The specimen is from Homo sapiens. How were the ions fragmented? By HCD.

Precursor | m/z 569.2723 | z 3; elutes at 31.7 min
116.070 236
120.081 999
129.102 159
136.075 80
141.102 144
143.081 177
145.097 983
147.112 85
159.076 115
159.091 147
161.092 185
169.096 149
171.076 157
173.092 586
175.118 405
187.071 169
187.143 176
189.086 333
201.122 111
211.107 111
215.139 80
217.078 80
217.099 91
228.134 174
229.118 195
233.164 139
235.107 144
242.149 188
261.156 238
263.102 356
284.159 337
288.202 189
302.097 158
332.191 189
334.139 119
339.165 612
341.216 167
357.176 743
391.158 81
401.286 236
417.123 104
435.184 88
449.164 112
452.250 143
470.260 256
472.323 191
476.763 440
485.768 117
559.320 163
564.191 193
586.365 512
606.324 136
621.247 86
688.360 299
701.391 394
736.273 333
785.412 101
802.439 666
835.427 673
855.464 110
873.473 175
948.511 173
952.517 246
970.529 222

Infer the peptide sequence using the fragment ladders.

With m/z 569.2723 and charge 3+, the precursor has a neutral mass of 1704.795 Da.

y ions read from the C-terminal end; the starting point is water plus a proton (19.018):
y1 175.118: +156.100 = R
y2 288.202: +113.084 = L/I
y3 401.286: +113.084 = L/I
y4 472.323: +71.037 = A
y5 586.365: +114.042 = N
y6 701.391: +115.026 = D
y7 802.439: +101.048 = T
y8 873.473: +71.034 = A
y9 970.529: +97.056 = P
From the end of the y ladder to the whole peptide (MH+): 735.27 = unidentified residues

b fragments, read from the N-terminus, starting with one proton (1.007):
b2 173.092: +172.085 = possibly A + T (order not shown)
b4 435.184: +262.092 = possibly D + F, or M + M (order not shown)
b(n) 621.247: +186.063 = possibly W, or A + D, or E + G (order not shown)
b(n) 736.273: +115.026 = D

Sequence with mass gaps: (172.085 Da)(262.092 Da)(186.063 Da)DPATDNALLR. I and L are not distinguished.

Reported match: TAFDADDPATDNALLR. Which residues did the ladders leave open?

172.085 = TA (calculated 172.085)
262.092 = FD (calculated 262.095)
186.063 = AD (calculated 186.064)
Whole peptide: calculated 1704.795 Da, measured 1704.795.

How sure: almost certain, 99%
Peak identities: [(120.081, "imm. F"), (145.097, "a2"), (802.439, "y7"), (173.092, "b2"), (586.365, "y5"), (476.763, "y9-H2O++"), (175.118, "y1"), (701.391, "y6"), (263.102, "int FD"), (736.273, "b7"), (952.517, "y9-H2O"), (401.286, "y3"), (970.529, "y9"), (472.323, "y4"), (288.202, "y2"), (873.473, "y8"), (187.071, "int DA"), (302.097, "int DAD"), (169.096, "int PA"), (141.102, "int PA-CO"), (235.107, "int FD-CO"), (334.139, "int AFD"), (485.768, "y9++"), (159.076, "int DA-CO"), (449.164, "int FDAD"), (855.464, "y8-H2O"), (417.123, "int DADD"), (785.412, "y7-NH3"), (435.184, "b4"), (621.247, "b6")]
Probably mixed in: STIFENLANK, charge 2, m/z 568.80; its peaks: y1 147.112, b2 189.086, y2 261.156, y3 332.191, y5 559.320, y6 688.360, y7 835.427, y8 948.511